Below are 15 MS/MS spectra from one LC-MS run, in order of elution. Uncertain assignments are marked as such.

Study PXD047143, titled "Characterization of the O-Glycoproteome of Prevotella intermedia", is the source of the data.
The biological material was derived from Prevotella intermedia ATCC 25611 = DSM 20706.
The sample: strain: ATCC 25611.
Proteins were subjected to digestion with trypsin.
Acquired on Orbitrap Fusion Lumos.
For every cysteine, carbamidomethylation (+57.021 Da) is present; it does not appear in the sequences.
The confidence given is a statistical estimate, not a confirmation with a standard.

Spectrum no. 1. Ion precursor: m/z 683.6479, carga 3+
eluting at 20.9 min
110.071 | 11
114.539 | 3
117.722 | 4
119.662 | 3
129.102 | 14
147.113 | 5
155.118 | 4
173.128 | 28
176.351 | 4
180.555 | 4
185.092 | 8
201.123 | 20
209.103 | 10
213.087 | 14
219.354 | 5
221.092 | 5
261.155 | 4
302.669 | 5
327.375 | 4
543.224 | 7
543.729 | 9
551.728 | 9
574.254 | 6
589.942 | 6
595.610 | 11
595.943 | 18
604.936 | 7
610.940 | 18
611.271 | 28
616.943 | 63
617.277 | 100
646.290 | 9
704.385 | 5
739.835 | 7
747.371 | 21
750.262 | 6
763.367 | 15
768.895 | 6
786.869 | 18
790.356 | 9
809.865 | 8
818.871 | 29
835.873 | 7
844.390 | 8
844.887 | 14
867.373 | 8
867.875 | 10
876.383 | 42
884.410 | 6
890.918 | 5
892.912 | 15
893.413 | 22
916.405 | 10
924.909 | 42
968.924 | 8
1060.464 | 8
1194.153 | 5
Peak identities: imm. H = 110.071, y1-H2O = 129.102, y1 = 147.113, a2 = 173.128, b2 = 201.123, y2 = 261.155, y16+++ = 616.943, y16+++ iso1 = 617.277, y12++ = 739.835, y6 = 747.371, y14-CH4SO++ = 786.869, y13++ = 790.356, y14-H2O++ = 809.865, y14++ = 818.871, y15-H2O++ = 867.373, y15-NH3++ = 867.875, y15++ = 876.383, y16-CH4SO++ = 892.912, y16-CH4SO++ iso1 = 893.413, y16++ = 924.909
Candidate: LSPDGTM[Dioxidation]TDHSKPELM[Oxidation]NK
Reliability: speculative
Neutral mass: 2047.922 Da

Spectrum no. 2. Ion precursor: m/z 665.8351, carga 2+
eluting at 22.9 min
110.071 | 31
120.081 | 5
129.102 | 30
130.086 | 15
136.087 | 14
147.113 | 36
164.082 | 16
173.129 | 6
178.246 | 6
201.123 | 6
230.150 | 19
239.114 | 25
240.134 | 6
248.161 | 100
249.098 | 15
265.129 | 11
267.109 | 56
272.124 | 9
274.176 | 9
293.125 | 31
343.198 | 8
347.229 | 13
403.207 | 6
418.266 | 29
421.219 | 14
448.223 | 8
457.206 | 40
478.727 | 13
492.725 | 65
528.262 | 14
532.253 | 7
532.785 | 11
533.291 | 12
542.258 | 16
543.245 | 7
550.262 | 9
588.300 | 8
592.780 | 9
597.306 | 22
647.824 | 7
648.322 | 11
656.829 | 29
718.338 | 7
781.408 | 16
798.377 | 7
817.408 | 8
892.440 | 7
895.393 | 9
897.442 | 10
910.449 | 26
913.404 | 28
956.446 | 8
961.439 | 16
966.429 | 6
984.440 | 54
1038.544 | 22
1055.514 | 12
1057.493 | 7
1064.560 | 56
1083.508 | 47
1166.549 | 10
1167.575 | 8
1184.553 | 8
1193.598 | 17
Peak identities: none
Candidate: not identified
Neutral mass: 1329.656 Da

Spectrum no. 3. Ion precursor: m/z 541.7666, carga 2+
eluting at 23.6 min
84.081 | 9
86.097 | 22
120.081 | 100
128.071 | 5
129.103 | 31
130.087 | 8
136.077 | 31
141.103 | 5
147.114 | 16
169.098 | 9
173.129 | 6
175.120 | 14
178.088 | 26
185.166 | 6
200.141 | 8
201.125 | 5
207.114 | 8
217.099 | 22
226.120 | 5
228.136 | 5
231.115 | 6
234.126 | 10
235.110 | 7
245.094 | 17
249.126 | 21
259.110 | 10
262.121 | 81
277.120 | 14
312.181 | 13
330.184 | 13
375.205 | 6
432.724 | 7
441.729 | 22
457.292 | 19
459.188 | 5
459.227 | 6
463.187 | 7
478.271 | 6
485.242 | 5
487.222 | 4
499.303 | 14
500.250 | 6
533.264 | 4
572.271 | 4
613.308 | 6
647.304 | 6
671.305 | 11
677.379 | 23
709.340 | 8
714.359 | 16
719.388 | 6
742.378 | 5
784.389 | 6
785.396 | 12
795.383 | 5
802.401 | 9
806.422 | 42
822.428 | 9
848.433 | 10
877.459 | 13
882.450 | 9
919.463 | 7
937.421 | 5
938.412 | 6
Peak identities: imm. K-NH3 = 84.081, imm. Y = 136.077, y1 = 175.120, a1 = 178.088, a2 = 249.126, b2-H2O = 259.110, b2 = 277.120, y4 = 457.292, b4 = 463.187, y6 = 677.379, y7 = 806.422, y8 = 877.459
Candidate: [Acetyl]-YAEGYPGKR
Reliability: fair
Neutral mass: 1081.519 Da

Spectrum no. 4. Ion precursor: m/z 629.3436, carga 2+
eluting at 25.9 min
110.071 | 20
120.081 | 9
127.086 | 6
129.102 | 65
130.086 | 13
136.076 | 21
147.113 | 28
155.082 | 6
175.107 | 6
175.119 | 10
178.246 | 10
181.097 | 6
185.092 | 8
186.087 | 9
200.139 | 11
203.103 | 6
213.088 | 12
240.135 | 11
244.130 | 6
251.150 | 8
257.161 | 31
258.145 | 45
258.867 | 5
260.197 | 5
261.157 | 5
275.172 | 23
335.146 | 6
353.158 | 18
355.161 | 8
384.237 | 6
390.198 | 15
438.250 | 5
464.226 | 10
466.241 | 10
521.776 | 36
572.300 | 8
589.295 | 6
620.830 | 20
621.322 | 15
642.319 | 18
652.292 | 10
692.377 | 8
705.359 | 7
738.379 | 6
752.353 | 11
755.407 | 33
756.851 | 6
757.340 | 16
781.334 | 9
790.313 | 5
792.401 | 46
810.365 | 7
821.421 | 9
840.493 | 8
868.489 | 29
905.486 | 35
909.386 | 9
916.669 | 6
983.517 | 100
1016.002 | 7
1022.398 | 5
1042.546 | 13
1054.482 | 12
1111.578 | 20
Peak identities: y1-H2O = 129.102, y1-NH3 = 130.086, y1 = 147.113, a2 = 200.139, y2-H2O = 257.161, y2-NH3 = 258.145, y2 = 275.172, b3 = 384.237, y3 = 390.198, prec-NH3++ = 620.830, b5 = 642.319, b6-NH3 = 738.379, b6 = 755.407, a7 = 840.493, b7 = 868.489, b8 = 983.517, b9 = 1111.578
Candidate: NLREQ[Deamidated]IIDQK
Reliability: fair
Runners-up: N[Deamidated]LREQIIDQK (speculative)
Neutral mass: 1256.673 Da

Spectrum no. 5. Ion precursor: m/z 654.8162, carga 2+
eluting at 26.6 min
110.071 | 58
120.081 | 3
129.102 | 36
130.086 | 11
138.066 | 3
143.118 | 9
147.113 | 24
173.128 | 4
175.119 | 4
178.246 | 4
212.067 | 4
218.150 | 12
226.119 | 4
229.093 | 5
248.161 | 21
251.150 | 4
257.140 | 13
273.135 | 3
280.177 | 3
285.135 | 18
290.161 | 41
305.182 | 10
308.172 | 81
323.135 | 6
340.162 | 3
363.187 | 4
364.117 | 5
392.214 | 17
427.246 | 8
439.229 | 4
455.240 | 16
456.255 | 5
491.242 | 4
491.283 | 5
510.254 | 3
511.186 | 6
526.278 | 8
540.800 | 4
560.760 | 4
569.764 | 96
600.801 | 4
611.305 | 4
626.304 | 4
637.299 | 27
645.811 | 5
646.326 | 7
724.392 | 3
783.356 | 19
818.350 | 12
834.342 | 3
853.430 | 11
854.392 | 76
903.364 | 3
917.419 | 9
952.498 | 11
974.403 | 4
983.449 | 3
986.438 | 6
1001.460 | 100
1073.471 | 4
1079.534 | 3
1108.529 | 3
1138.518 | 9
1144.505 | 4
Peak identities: imm. H = 110.071, imm. F = 120.081, y1-H2O = 129.102, y1-NH3 = 130.086, a2 = 143.118, y1 = 147.113, y2 = 218.150, int LH = 251.150, int HF-CO = 257.140, a3 = 280.177, int HF = 285.135, b3-H2O = 290.161, y3 = 305.182, b3 = 308.172, int AEM[Dioxidation] = 364.117, y4 = 392.214, a4 = 427.246, b4 = 455.240, y5 = 491.283, int FAEM[Dioxidation] = 511.186, b5 = 526.278, y10-H2O++ = 560.760, y10++ = 569.764, y11++ = 626.304, prec-H2O++ = 645.811, y7 = 783.356, b7 = 818.350, y8 = 854.392, b8 = 917.419, y9-H2O = 983.449, b9-H2O = 986.438, y9 = 1001.460, b10-H2O = 1073.471, y10 = 1138.518, b11-H2O = 1144.505
Candidate: GLHFAEM[Dioxidation]VSSAK
Reliability: good
Share of listed intensity explained: 82%; Neutral mass: 1307.618 Da; Order taken from the database: E6-M7

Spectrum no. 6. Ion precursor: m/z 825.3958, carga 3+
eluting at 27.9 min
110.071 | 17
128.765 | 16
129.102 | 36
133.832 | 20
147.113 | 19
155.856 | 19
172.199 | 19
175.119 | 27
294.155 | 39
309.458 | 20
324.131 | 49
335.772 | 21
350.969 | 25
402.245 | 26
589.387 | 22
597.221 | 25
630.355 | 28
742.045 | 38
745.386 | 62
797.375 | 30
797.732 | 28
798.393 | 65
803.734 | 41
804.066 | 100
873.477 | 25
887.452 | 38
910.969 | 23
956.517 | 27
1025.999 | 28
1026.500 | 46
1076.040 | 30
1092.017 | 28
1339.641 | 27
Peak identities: imm. H = 110.071, y1 = 175.119, int GHV = 294.155, b3 = 324.131, y4 = 402.245, y6 = 630.355, y7 = 745.386, prec-CH4SO+++ = 803.734, prec-CH4SO+++ iso1 = 804.066, y8 = 873.477, y9-CH4SO = 956.517, y18++ = 1025.999, y18++ iso1 = 1026.500
Candidate: EGHVVDRFEPTADM[Oxidation]KDVEAGVR via the M+1 peak
Reliability: speculative
Neutral mass: 2473.166 Da (M+1 peak)

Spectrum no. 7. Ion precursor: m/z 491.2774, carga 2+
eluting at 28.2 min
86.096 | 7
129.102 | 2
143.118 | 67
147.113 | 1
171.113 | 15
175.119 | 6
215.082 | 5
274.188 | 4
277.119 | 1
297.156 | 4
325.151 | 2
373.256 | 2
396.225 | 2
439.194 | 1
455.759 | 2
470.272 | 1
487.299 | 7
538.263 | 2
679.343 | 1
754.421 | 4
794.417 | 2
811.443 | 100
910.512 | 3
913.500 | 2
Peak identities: imm. L/I = 86.096, a2 = 143.118, b2 = 171.113, y1 = 175.119, y2 = 274.188, a4 = 297.156, b4 = 325.151, y3 = 373.256, y9++ = 455.759, y4-NH3 = 470.272, y4 = 487.299, y7 = 754.421, y8-NH3 = 794.417, y8 = 811.443, y9 = 910.512
Candidate: AVGN[Ammonia-loss]GINVVR
Reliability: fair
Neutral mass: 980.540 Da

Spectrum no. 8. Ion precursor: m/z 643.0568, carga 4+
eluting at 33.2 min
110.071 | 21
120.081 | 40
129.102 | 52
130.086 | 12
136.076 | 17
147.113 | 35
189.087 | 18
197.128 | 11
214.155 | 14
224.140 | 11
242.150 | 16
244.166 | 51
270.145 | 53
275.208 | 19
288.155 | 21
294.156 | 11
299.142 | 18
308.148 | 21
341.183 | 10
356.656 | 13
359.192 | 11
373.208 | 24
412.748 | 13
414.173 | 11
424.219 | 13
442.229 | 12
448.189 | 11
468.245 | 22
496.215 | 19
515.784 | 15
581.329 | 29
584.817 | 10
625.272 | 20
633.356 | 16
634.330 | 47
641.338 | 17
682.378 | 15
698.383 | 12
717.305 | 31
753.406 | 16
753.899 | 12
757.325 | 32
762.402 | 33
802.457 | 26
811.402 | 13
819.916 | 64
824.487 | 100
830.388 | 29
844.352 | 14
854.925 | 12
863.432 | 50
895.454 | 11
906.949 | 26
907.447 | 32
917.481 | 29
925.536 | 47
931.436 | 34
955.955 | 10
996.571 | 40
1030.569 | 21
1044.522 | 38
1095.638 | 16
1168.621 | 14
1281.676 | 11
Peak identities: imm. H = 110.071, imm. F = 120.081, a2 = 129.102, y1-NH3 = 130.086, y1 = 147.113, y2 = 275.208, b3 = 294.156, b8-NH3++ = 414.173, b5 = 496.215, y8++ = 515.784, b6-H2O = 625.272, y10++ = 641.338, b7 = 757.325, y12++ = 762.402, y6 = 802.457, y13-NH3++ = 811.402, y13++ = 819.916, b8 = 844.352, y14-NH3++ = 854.925, y14++ = 863.432, y15++ = 906.949, y15++ iso1 = 907.447, y7 = 917.481, y8 = 1030.569, y10 = 1281.676
Candidate: GVHN[Deamidated]SFNSSDEINHLDWNNLKK
Reliability: good
Share of listed intensity explained: 41%; Neutral mass: 2568.198 Da; Order taken from the database: G1-H3, N4-S5, F6-N7, E11-I12, N13-H14, W17-L20

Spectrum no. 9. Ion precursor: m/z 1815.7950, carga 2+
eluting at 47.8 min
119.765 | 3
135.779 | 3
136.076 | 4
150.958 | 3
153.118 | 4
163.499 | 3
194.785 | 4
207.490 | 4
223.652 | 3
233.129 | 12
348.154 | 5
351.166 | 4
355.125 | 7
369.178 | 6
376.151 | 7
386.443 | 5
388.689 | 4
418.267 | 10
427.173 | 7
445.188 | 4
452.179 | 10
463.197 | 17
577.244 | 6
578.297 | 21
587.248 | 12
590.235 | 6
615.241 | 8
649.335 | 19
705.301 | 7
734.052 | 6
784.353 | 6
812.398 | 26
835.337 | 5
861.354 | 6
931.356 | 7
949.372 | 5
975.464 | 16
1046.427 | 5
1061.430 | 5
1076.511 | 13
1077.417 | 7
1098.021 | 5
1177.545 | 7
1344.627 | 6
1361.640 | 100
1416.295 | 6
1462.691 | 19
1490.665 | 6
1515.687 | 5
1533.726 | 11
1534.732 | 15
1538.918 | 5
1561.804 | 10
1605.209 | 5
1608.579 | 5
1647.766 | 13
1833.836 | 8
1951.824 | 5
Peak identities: imm. Y = 136.076, b3-H2O = 355.125, int DPY = 376.151, y4 = 418.267, b4-H2O = 452.179, int PYW[Oxidation] = 463.197, int PYW[Oxidation]N = 577.244, y5 = 578.297, b5-H2O = 615.241, y6 = 649.335, int PYW[Oxidation]NQ = 705.301, y7 = 812.398, b6 = 835.337, b7-H2O = 931.356, b7 = 949.372, y8 = 975.464, y9 = 1076.511, b8 = 1077.417, y10 = 1177.545, y12-NH3 = 1344.627, y12 = 1361.640, y13 = 1462.691, y26-H2O++ = 1490.665, y14 = 1533.726, y14 iso1 = 1534.732, y15 = 1647.766, y16 = 1833.836
Candidate: EQDPYW[Oxidation]NQYGVDNATWNATPSTTYYACSLAK
Reliability: fair
Neutral mass: 3629.575 Da

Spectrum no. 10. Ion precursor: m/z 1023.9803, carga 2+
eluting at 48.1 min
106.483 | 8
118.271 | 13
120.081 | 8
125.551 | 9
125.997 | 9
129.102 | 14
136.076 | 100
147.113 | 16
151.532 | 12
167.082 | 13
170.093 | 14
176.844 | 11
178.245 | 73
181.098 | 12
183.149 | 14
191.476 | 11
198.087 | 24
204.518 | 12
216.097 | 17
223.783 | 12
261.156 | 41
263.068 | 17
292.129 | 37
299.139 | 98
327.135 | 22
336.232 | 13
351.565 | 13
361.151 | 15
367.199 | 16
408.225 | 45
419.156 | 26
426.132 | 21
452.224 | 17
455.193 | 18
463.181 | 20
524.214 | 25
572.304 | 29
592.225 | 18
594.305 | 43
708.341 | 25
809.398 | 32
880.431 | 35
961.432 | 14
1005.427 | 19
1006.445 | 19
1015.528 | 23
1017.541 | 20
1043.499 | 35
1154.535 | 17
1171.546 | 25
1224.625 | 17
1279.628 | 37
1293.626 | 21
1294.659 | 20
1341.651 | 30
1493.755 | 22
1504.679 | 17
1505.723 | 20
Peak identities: imm. F = 120.081, y1-H2O = 129.102, imm. Y = 136.076, y1 = 147.113, int QS-H2O = 198.087, int QS = 216.097, y3 = 261.156, int YQ = 292.129, a2 = 299.139, b2 = 327.135, y4 = 408.225, b3 = 455.193, b4-H2O = 524.214, y5 = 594.305, y6 = 708.341, y7 = 809.398, y8 = 880.431, y9 = 1043.499, y10-NH3 = 1154.535, y10 = 1171.546, y12 = 1341.651
Candidate: YYQSYGLQYATNWFGGK via the M+1 peak
Reliability: good
Share of listed intensity explained: 51%; Neutral mass: 2045.946 Da (M+1 peak); Order taken from the database: S4-Y5, G6-L7

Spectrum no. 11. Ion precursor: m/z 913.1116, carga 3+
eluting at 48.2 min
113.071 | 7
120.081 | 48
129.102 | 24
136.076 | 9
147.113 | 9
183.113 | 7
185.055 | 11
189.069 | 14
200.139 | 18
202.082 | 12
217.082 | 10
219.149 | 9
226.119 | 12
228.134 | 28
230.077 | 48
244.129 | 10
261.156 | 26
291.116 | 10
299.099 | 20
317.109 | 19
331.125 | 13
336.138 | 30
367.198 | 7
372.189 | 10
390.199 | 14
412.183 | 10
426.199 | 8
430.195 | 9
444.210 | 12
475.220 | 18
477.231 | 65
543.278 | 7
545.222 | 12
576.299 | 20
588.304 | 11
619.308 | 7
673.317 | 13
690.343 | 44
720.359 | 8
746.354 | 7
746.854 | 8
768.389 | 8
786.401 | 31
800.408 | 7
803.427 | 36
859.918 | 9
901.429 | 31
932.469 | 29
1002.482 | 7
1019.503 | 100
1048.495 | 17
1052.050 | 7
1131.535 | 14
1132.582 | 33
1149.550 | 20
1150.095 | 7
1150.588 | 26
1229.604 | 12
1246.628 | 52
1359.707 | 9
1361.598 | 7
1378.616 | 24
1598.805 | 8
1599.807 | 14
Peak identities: imm. F = 120.081, y1-H2O = 129.102, y1 = 147.113, int IN-CO = 200.139, a2 = 202.082, int SE = 217.082, int IN = 228.134, b2 = 230.077, y2-NH3 = 244.129, y2 = 261.156, b3-H2O = 299.099, b3 = 317.109, int TNN[Deamidated] = 331.125, y3-H2O = 372.189, y3 = 390.199, b4-H2O = 412.183, b4 = 430.195, int TNN[Deamidated]I = 444.210, y4 = 477.231, b5 = 545.222, y5 = 576.299, b6 = 673.317, y6 = 690.343, b13++ = 746.354, b13++ iso1 = 746.854, b7-H2O = 768.389, b7 = 786.401, y7 = 803.427, b15++ = 859.918, b8 = 901.429, y8 = 932.469, y9-NH3 = 1002.482, y9 = 1019.503, b9 = 1048.495, b10-H2O = 1131.535, y10 = 1132.582, b10 = 1149.550, y11-NH3 = 1229.604, y11 = 1246.628, y12 = 1359.707, b12-NH3 = 1361.598, b12 = 1378.616
Candidate: DNSLDKIDFTNN[Deamidated]INLSEINVSENK
Reliability: tentative
Runners-up: DNSLDKIDFTN[Deamidated]NINLSEINVSENK (tentative)
Neutral mass: 2736.313 Da

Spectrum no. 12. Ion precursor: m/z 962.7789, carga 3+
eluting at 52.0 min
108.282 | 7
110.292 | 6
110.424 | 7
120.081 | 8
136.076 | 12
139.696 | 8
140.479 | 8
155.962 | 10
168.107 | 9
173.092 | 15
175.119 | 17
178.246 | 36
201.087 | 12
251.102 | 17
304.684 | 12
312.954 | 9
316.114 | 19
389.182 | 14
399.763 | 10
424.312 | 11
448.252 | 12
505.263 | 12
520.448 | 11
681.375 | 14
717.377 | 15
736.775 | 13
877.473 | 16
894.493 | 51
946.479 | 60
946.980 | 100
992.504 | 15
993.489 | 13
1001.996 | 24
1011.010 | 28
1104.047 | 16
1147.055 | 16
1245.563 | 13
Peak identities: imm. F = 120.081, imm. Y = 136.076, a2 = 173.092, y1 = 175.119, b2 = 201.087, b3 = 316.114, int PYQ = 389.182, y8++ = 505.263, y5 = 681.375, y7-NH3 = 877.473, y7 = 894.493, y15++ = 946.479, y15++ iso1 = 946.980, y8-NH3 = 992.504, y16-H2O++ = 1001.996, y16++ = 1011.010, y17++ = 1104.047
Candidate: AEDYNSWQ[Deamidated]PYQAYFLDGRYPFVR
Reliability: tentative
Runners-up: AEDYN[Deamidated]SWQPYQAYFLDGRYPFVR (speculative); AEDYNSWQPYQ[Deamidated]AYFLDGRYPFVR (speculative); AEDYNSWQPYQAYFLDGRYPFVR via the M+1 peak (speculative)
Neutral mass: 2885.315 Da

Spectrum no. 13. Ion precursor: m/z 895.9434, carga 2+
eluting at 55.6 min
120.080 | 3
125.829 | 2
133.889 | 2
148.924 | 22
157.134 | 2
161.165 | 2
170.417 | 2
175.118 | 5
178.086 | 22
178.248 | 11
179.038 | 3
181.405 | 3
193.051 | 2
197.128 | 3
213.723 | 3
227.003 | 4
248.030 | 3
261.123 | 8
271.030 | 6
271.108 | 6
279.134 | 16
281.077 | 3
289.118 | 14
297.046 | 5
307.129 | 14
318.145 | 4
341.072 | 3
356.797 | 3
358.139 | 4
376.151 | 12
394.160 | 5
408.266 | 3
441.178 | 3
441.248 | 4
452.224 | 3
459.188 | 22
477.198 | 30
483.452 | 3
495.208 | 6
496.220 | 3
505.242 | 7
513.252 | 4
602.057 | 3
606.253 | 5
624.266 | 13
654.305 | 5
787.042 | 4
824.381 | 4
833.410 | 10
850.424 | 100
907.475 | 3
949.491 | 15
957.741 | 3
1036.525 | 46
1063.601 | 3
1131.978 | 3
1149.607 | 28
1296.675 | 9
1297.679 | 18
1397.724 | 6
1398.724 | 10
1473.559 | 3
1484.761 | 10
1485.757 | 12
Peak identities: imm. F = 120.080, y1 = 175.118, a1 = 178.086, int VP = 197.128, a2 = 279.134, b2-H2O = 289.118, b2 = 307.129, b3-H2O = 376.151, b3 = 394.160, y3 = 452.224, b4-H2O = 477.198, b4 = 495.208, int PVMAN = 513.252, b5-H2O = 624.266, y5 = 654.305, b7-H2O = 824.381, y7 = 850.424, y8 = 949.491, y9 = 1036.525, y10 = 1149.607, y11 = 1296.675, y12 = 1397.724, y12 iso1 = 1398.724, y13 = 1484.761, y13 iso1 = 1485.757
Candidate: [Acetyl]-YTSTFLSVPVMANYR
Reliability: good
Share of listed intensity explained: 66%; Neutral mass: 1789.872 Da; Order taken from the database: Y1-T2, P9-V10, M11-A12, N13-Y14

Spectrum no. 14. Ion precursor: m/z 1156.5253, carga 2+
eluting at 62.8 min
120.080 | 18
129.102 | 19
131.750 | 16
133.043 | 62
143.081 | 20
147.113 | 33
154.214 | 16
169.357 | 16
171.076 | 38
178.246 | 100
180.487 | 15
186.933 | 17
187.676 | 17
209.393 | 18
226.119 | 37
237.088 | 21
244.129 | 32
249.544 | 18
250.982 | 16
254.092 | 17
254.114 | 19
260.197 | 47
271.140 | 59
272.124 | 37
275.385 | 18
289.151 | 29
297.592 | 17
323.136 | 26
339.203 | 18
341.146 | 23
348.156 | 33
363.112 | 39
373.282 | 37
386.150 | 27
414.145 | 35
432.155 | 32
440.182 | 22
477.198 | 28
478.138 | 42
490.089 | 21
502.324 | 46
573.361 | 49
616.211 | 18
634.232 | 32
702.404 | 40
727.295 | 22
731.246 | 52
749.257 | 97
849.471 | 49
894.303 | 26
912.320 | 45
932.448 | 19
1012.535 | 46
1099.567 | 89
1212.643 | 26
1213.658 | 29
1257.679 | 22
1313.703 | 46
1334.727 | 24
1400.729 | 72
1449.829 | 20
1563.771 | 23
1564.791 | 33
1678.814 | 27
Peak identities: imm. F = 120.080, y1-H2O = 129.102, imm. C(cam) = 133.043, y1 = 147.113, y2 = 260.197, int FEA = 348.156, y3 = 373.282, int YFE = 440.182, int FEAE = 477.198, y4 = 502.324, y5 = 573.361, b5 = 634.232, y6 = 702.404, b6-H2O = 731.246, b6 = 749.257, y7 = 849.471, b7-H2O = 894.303, b7 = 912.320, y8 = 1012.535, y9 = 1099.567, y10 = 1212.643, y11 = 1313.703, y12 = 1400.729, y14 = 1678.814
Candidate: [Acetyl]-SGTCWDYSTLSYFEAEILK
Reliability: tentative
Neutral mass: 2311.036 Da

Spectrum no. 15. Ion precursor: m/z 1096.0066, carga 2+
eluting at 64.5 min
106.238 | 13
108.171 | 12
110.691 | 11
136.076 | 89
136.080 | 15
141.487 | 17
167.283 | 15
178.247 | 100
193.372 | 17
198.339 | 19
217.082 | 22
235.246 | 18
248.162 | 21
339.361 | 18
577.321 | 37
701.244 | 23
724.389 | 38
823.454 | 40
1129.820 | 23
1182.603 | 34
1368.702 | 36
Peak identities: imm. Y = 136.076, int TD = 217.082, y2 = 248.162, y5 = 577.321, y6 = 724.389, y7 = 823.454, y10 = 1182.603, y11 = 1368.702
Candidate: ANYTDEQWMDIVFSELTK via the M+1 peak
Reliability: tentative
Runners-up: ADYTDEQWMDIVFSELTK (tentative)
Neutral mass: 2189.999 Da (M+1 peak)